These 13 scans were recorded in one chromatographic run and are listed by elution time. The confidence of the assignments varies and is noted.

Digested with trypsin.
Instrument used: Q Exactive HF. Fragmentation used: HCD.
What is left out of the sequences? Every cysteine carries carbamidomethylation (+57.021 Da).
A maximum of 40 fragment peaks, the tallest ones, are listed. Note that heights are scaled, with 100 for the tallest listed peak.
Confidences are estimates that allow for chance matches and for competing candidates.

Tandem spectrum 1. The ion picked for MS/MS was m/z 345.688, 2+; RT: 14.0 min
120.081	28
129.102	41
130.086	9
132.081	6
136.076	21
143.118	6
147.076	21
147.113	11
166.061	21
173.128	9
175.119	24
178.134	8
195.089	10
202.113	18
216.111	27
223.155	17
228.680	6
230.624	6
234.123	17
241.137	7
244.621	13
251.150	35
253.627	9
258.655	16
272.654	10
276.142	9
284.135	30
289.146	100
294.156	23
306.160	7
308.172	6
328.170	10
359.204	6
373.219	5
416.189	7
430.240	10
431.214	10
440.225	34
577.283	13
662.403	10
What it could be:
* LHGVHGA (confidence 95%)
Elemental formula: C30H47N11O8 | Calculated monoisotopic mass: 689.3609 Da | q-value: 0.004
Fragment assignments: [(289.146, "y_6++"), (251.150, "b_2"), (440.225, "y_5"), (284.135, "y_3"), (294.156, "int. HGV"), (147.076, "y_2"), (223.155, "a_2"), (577.283, "y_6"), (272.654, "b_5++"), (431.214, "int. HGVH"), (308.172, "b_3")]

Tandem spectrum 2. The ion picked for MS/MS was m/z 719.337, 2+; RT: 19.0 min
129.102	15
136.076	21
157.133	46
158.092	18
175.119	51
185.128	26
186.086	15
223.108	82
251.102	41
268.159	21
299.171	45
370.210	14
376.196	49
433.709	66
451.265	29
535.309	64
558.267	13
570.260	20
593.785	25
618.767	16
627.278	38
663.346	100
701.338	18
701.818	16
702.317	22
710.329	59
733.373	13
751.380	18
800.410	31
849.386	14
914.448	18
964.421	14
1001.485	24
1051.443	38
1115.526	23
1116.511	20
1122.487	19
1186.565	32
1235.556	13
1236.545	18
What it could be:
* SYANSNHPDLYR picked at isotope +1 (confidence 90%)
Elemental formula: C62H89N19O21 | Calculated monoisotopic mass: 1435.6480 Da | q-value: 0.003
Fragment assignments: [(663.346, "y_5"), (223.108, "a_2"), (710.329, "prec-NH3++"), (175.119, "y_1"), (251.102, "b_2"), (1186.565, "y_10"), (800.410, "y_6"), (451.265, "y_3"), (593.785, "y_10++"), (1001.485, "y_8"), (1115.526, "y_9"), (136.076, "immonium Y"), (158.092, "y_1-NH3"), (914.448, "y_7"), (186.086, "int. AN"), (558.267, "y_9++")]

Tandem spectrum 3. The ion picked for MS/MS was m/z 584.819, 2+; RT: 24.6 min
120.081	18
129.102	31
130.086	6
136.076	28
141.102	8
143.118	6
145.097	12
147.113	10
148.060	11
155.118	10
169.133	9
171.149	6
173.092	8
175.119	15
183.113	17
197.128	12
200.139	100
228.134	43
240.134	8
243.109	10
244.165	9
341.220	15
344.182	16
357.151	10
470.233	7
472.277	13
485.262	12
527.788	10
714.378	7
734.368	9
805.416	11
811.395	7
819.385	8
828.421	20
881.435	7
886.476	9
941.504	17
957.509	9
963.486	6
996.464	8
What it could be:
* NLLNNQKPVE (confidence 99%)
Elemental formula: C50H85N15O17 | Calculated monoisotopic mass: 1167.6248 Da | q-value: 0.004
Fragment assignments: [(200.139, "a_2"), (228.134, "b_2"), (828.421, "y_7"), (941.504, "y_8"), (344.182, "y_3"), (341.220, "b_3"), (472.277, "y_4"), (197.128, "int. PV"), (148.060, "y_1"), (357.151, "int. NNQ"), (243.109, "int. NQ"), (169.133, "int. PV-CO"), (714.378, "y_6"), (811.395, "y_7-NH3"), (470.233, "int. LNNQ")]

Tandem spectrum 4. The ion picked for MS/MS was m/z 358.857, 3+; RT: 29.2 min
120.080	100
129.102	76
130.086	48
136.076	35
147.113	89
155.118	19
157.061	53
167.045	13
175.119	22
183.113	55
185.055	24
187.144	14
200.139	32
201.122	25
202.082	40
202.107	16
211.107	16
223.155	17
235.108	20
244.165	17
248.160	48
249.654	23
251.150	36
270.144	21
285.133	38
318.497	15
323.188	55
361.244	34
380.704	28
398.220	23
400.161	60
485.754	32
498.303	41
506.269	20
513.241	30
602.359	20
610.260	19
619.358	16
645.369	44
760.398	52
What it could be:
* SNLDFHITK (confidence 75%)
* something unlisted (confidence 25%)
Fragment assignments: [(120.080, "immonium F"), (147.113, "y_1"), (129.102, "y_1-H2O"), (400.161, "int. DFH"), (323.188, "y_5++"), (760.398, "y_6"), (248.160, "y_2"), (130.086, "y_1-NH3"), (645.369, "y_5"), (498.303, "y_4"), (202.082, "b_2"), (285.133, "int. FH"), (251.150, "int. HI"), (361.244, "y_3"), (485.754, "y_8-NH3++"), (513.241, "int. LDFH"), (380.704, "y_6++"), (185.055, "b_2-NH3"), (398.220, "int. FHI"), (249.654, "y_4++"), (223.155, "int. HI-CO")]

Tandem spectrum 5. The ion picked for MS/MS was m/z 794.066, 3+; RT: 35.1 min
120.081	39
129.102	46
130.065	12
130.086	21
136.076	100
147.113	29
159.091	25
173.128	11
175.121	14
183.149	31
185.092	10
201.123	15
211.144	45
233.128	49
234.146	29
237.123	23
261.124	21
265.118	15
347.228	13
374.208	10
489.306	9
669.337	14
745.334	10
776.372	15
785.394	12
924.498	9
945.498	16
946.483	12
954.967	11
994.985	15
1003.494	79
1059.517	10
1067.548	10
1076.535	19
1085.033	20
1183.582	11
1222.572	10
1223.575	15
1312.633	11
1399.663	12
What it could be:
* LPYPSDELNYNKDNVQAAISK picked at isotope +1 (confidence 90%)
Elemental formula: C105H163N27O36 | Calculated monoisotopic mass: 2378.1754 Da | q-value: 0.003
Fragment assignments: [(136.076, "immonium Y"), (1003.494, "y_18++"), (233.128, "int. PY-CO"), (129.102, "y_1-H2O"), (211.144, "b_2"), (183.149, "a_2"), (147.113, "y_1"), (234.146, "y_2"), (130.086, "y_1-NH3"), (261.124, "int. PY"), (1085.033, "y_19++"), (945.498, "y_9"), (201.123, "y_4-NH3++"), (994.985, "y_18-NH3++"), (347.228, "y_3"), (954.967, "y_17++"), (374.208, "b_3"), (185.092, "int. PS"), (489.306, "y_5")]

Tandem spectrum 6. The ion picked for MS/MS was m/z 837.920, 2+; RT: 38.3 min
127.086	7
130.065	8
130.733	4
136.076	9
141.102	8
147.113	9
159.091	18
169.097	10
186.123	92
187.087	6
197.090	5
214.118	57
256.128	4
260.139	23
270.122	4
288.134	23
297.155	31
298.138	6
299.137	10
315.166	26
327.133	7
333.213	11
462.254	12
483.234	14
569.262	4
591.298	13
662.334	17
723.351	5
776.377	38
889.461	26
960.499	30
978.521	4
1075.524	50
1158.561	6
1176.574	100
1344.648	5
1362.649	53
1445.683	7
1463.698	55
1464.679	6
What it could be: none found

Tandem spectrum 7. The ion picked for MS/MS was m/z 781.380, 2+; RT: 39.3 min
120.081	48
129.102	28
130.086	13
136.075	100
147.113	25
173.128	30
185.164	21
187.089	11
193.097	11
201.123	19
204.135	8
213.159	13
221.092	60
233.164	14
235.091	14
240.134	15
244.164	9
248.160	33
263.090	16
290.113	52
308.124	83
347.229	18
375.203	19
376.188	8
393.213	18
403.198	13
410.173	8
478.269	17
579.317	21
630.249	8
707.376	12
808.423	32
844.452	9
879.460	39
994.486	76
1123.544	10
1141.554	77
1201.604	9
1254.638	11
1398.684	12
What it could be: unidentified

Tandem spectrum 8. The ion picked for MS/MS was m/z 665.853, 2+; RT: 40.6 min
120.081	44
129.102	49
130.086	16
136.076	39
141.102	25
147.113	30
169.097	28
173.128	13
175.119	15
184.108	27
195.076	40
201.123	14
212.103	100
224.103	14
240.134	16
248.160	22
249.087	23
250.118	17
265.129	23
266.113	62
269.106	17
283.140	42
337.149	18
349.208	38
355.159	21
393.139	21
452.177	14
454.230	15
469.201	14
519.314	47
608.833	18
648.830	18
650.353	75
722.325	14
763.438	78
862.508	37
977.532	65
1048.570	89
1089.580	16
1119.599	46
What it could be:
* NPAADVIMGLTTK (confidence 75%)
* something unlisted (confidence 25%)
Fragment assignments: [(212.103, "b_2"), (1048.570, "y_10"), (763.438, "y_7"), (650.353, "y_6"), (977.532, "y_9"), (266.113, "b_3-NH3"), (129.102, "y_1-H2O"), (519.314, "y_5"), (1119.599, "y_11"), (283.140, "b_3"), (195.076, "b_2-NH3"), (349.208, "y_3"), (862.508, "y_8"), (147.113, "y_1"), (169.097, "int. PA"), (184.108, "a_2"), (141.102, "int. PA-CO"), (265.129, "b_3-H2O"), (248.160, "y_2"), (355.159, "int. PAAD"), (608.833, "y_12++"), (337.149, "b_4-NH3"), (130.086, "y_1-NH3"), (240.134, "int. PAA"), (454.230, "int. PAADV"), (452.177, "b_5-NH3"), (469.201, "b_5")]

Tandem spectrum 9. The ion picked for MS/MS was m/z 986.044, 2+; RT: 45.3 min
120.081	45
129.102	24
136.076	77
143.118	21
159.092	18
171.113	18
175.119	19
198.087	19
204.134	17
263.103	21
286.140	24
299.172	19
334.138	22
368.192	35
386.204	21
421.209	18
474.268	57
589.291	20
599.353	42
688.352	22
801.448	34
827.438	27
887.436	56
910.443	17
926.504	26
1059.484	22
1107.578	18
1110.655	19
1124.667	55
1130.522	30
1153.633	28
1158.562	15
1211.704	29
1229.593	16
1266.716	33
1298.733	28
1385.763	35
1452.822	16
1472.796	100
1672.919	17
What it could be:
* GLQSLNGSSPLILVDGIER picked at isotope +3 (confidence 95%)
Elemental formula: C85H146N24O29 | Calculated monoisotopic mass: 1967.0688 Da
Fragment assignments: [(474.268, "y_4"), (1124.667, "y_10"), (368.192, "b_4-H2O"), (801.448, "y_7"), (1211.704, "y_11"), (1298.733, "y_12"), (286.140, "int. DGI"), (386.204, "b_4"), (143.118, "a_2"), (589.291, "y_5"), (299.172, "b_3"), (175.119, "y_1"), (171.113, "b_2")]

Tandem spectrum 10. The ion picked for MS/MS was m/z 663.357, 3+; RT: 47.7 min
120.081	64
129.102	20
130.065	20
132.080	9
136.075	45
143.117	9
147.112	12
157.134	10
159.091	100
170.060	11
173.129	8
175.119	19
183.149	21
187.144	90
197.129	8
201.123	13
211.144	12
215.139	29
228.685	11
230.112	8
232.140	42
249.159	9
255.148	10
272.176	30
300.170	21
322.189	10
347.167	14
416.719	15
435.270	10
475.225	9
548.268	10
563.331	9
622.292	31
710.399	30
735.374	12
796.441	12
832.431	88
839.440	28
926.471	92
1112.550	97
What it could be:
* WLLSAVGSLTQPIFQN[+0.9840]GR (confidence 90%)
Elemental formula: C91H142N24O26 | Calculated monoisotopic mass: 1987.0527 Da | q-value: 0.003
Fragment assignments: [(159.091, "immonium W"), (187.144, "int. LT-CO"), (832.431, "y_7"), (120.081, "immonium F"), (232.140, "y_2"), (622.292, "y_5"), (272.176, "a_2"), (215.139, "int. LT"), (300.170, "b_2"), (183.149, "int. PI-CO"), (175.119, "y_1"), (416.719, "y_7++"), (347.167, "y_3"), (201.123, "int. LS"), (735.374, "y_6"), (211.144, "int. PI"), (796.441, "b_8-H2O"), (475.225, "y_4"), (173.129, "int. LS-CO"), (197.129, "int. LT-H2O"), (230.112, "int. TQ")]

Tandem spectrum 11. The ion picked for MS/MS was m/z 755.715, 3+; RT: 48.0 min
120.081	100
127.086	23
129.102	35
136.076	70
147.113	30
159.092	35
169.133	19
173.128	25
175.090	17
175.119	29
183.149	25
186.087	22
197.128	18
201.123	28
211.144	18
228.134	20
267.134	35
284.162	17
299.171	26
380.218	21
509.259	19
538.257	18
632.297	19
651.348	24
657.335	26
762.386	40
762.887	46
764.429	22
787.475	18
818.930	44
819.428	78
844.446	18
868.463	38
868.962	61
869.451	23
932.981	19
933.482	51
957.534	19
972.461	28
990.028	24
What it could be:
* YM[+15.9949]NVGLIGTVNLSNWFAGYK picked at isotope +2 (confidence 20%)
* STPNEVYLDGWLKDTRDQK (confidence 10%)
* something unlisted (confidence 70%)
Different peptides fit this precursor.
Fragment assignments, taking the likeliest candidate: [(120.081, "immonium F"), (136.076, "immonium Y"), (159.092, "immonium W"), (129.102, "y_1-H2O"), (147.113, "y_1"), (972.461, "y_8")]

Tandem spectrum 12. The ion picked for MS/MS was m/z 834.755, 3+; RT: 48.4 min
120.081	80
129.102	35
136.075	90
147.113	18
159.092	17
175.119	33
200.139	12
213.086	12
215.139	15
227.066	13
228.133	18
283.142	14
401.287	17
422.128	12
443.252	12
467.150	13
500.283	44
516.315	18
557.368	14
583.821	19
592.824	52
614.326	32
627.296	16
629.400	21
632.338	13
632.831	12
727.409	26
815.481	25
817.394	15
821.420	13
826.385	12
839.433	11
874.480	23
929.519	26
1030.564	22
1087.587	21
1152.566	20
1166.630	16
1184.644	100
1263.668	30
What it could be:
* VGSLFTYAPDLSVDYFLNPANAK (confidence 90%)
Elemental formula: C117H172N26O35 | Calculated monoisotopic mass: 2501.2478 Da | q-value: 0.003
Fragment assignments: [(136.075, "immonium Y"), (120.081, "immonium F"), (500.283, "y_5"), (129.102, "a_2"), (614.326, "y_6"), (727.409, "y_7"), (874.480, "y_8"), (1152.566, "y_10"), (147.113, "y_1"), (627.296, "int. PDLSVD"), (283.142, "int. NPA"), (821.420, "b_8-H2O"), (200.139, "y_2-H2O"), (839.433, "b_8")]

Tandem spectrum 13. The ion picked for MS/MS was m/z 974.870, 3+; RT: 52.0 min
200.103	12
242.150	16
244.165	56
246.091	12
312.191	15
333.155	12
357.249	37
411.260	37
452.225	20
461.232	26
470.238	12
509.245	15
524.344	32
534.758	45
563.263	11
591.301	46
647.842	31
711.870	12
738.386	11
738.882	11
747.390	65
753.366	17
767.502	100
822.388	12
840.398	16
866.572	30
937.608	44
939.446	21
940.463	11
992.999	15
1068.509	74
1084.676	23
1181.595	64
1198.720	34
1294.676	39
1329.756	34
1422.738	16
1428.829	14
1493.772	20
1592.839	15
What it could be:
* HSNIGPFSVELLQAVMNFAVPTLVLPK picked at isotope +1 (confidence 99%)
Elemental formula: C136H217N33O36S | Calculated monoisotopic mass: 2920.5885 Da | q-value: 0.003
Fragment assignments: [(767.502, "y_7"), (1068.509, "b_10"), (747.390, "b_14++"), (1181.595, "b_11"), (244.165, "y_2"), (591.301, "b_11++"), (534.758, "b_10++"), (937.608, "y_9"), (1294.676, "b_12"), (357.249, "y_3"), (411.260, "int. VPTL"), (1329.756, "y_12"), (1198.720, "y_11"), (524.344, "int. PTLVL"), (647.842, "b_12++"), (866.572, "y_8"), (461.232, "b_9-H2O++"), (1084.676, "y_10"), (452.225, "b_4"), (1493.772, "b_14"), (753.366, "b_7"), (1422.738, "b_13"), (242.150, "int. LQ"), (840.398, "b_8"), (509.245, "b_5"), (1592.839, "b_15"), (312.191, "int. PTL"), (992.999, "b_18++"), (1428.829, "y_13"), (711.870, "b_13++"), (822.388, "b_8-H2O"), (333.155, "int. NFA"), (200.103, "int. QA"), (246.091, "int. MN"), (470.238, "b_9++"), (738.882, "b_14-NH3++"), (738.386, "b_14-H2O++")]